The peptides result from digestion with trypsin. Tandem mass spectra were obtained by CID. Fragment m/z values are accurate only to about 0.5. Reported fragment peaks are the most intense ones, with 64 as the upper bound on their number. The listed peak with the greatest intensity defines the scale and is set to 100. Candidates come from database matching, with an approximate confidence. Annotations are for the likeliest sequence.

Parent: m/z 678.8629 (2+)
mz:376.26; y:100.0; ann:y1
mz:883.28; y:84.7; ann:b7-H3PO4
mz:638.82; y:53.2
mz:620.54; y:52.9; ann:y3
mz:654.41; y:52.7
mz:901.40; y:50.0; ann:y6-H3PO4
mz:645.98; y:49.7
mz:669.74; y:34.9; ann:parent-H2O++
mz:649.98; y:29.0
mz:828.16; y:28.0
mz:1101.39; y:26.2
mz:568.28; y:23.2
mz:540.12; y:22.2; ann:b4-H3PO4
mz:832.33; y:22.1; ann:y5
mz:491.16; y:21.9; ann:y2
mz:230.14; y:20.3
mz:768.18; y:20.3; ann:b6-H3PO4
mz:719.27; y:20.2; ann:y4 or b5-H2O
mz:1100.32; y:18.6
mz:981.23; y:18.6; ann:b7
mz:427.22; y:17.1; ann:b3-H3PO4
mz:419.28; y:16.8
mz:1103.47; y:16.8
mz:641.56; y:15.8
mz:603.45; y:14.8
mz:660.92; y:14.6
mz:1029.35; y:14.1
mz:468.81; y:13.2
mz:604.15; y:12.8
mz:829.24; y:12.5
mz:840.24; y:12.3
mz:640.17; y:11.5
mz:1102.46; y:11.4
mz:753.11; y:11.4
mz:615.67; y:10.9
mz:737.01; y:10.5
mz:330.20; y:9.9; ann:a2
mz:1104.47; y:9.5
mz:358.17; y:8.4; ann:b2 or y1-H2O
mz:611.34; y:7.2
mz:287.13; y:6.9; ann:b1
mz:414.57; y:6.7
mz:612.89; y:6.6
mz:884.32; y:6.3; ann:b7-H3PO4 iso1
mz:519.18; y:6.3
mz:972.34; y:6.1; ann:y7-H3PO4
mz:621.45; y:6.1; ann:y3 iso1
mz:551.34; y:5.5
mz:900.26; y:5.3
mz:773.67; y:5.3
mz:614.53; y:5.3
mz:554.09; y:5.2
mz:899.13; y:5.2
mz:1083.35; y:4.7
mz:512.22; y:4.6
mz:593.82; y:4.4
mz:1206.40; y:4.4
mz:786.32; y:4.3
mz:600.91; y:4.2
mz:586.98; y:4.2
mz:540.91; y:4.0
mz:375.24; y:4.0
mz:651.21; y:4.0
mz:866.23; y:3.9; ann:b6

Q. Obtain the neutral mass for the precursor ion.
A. The expression (m/z − 1.00728) × 2 evaluates to 1355.711 Da.

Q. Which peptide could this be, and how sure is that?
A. (tmt)-GAS(ph)IVEDK(tmt)
Confidence in the match: confident

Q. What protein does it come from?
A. Glutamate dehydrogenase 1, mitochondrial (Glud1, P26443), residues 77 to 84.

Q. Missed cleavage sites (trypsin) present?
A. The peptide contains none.